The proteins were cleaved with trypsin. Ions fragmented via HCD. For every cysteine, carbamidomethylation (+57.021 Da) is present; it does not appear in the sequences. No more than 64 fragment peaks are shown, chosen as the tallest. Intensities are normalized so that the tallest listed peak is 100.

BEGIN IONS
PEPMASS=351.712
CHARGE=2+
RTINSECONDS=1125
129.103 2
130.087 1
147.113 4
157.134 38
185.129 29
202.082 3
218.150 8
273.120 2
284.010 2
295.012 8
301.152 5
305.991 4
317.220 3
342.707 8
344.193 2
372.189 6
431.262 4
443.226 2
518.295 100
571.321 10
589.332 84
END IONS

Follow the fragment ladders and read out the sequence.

A precursor at m/z 351.712 with charge 2+ means a neutral mass of 701.409 Da.

The y ions, taken from the C-terminus, build up from water plus a proton (19.018):
y1 147.113: +128.095 = K
y2 218.150: +71.037 = A
y3 317.220: +99.070 = V
y4 431.262: +114.042 = N
y5 518.295: +87.033 = S
y6 589.332: +71.037 = A
Subtract the last y ion from the whole peptide (MH+): 113.08 = L/I

LASNVAK matches; calculated mass 701.407 Da. Note that the steps do not separate L from I.

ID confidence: 99%
Peaks accounted for:
m/z 129.103: y(1)-H2O
m/z 130.087: y(1)-NH3
m/z 147.113: y(1)
m/z 157.134: a(2)
m/z 185.129: b(2)
m/z 202.082: int SN
m/z 218.150: y(2)
m/z 273.120: int ASN
m/z 301.152: int SNV
m/z 317.220: y(3)
m/z 342.707: prec-H2O++
m/z 372.189: int ASNV
m/z 431.262: y(4)
m/z 518.295: y(5)
m/z 571.321: y(6)-H2O
m/z 589.332: y(6)